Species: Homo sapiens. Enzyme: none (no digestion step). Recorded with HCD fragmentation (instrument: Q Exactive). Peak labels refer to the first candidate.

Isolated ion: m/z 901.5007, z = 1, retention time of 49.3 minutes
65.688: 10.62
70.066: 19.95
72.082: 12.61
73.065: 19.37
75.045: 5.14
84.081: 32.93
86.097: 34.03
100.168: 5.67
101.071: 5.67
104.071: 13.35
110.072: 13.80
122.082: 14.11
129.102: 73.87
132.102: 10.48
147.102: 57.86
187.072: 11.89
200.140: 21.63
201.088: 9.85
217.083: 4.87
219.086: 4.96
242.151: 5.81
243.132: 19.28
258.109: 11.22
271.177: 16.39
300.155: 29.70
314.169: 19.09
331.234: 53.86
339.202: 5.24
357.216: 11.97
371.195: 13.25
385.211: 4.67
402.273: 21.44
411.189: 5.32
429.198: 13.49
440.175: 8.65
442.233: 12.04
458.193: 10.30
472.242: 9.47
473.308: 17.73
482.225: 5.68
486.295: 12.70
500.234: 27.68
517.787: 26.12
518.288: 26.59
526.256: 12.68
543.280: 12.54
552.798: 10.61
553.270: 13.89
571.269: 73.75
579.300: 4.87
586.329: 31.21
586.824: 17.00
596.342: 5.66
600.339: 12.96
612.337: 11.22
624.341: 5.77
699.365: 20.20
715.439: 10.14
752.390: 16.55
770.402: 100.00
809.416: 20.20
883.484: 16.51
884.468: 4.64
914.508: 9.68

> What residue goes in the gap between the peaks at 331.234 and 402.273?
The gap equals 71.039 and corresponds to alanine (A), which has a residue mass of 71.037.

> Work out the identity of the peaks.
770.402 b8; 571.269 b6; 331.234 y3; 86.097 immonium L/I; 84.081 immonium K-NH3; 300.155 b3; 500.234 b5; 200.140 int(AK); 402.273 y4; 699.365 b7; 243.132 int(EL); 314.169 int(LEA); 473.308 y5; 752.390 b8-H2O; 883.484 parent-H2O; 271.177 int(AAK); 429.198 b4; 543.280 a6; 187.072 b2; 132.102 y1; 715.439 y7; 201.088 int(EA); 472.242 a5; 482.225 b5-H2O; 411.189 b4-H2O; 385.211 int(LEAA); 884.468 parent-NH3

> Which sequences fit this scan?
GELEAAKAL (0.99)